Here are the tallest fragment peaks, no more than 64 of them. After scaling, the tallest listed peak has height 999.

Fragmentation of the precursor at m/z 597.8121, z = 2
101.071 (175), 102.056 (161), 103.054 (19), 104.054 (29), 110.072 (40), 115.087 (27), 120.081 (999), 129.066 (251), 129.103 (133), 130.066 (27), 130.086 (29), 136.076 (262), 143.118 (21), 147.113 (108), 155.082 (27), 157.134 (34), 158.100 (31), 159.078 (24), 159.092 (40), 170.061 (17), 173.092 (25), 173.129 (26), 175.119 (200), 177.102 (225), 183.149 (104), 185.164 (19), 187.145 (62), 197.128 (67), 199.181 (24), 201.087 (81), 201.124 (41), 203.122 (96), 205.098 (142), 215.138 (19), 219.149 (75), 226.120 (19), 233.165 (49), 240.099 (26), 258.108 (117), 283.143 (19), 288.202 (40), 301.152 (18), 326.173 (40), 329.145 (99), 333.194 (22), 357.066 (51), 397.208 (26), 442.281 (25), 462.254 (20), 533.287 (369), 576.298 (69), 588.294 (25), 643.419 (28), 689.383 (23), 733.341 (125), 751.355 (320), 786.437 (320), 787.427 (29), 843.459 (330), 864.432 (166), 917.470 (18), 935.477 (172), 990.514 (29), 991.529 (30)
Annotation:
147.113,y1
462.254,y4
576.298,y5
689.383,y6
786.437,y7
843.459,y8
990.514,y9
205.098,b2
129.103,y1-18
130.086,y1-17
177.102,a2
120.081,imm. F
Rank 1: GFFGPLNDSLK
How sure: high, 99%
Competing matches: -
Calculated mass: 1193.6081 Da
From protein: Uncharacterized protein (Tb07.29K4.425, Q57VT0)
Neutral mass: 1193.610 Da

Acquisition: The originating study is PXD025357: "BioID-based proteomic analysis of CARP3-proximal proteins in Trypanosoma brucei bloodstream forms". The biological source of the sample is Trypanosoma brucei. Recorded for this sample: material: cells; time: bloodstream form. Proteolysis was carried out with trypsin. Acquisition instrument: Q Exactive. Fragment m/z values are singly charged equivalents where a charge could be assigned, and as recorded otherwise.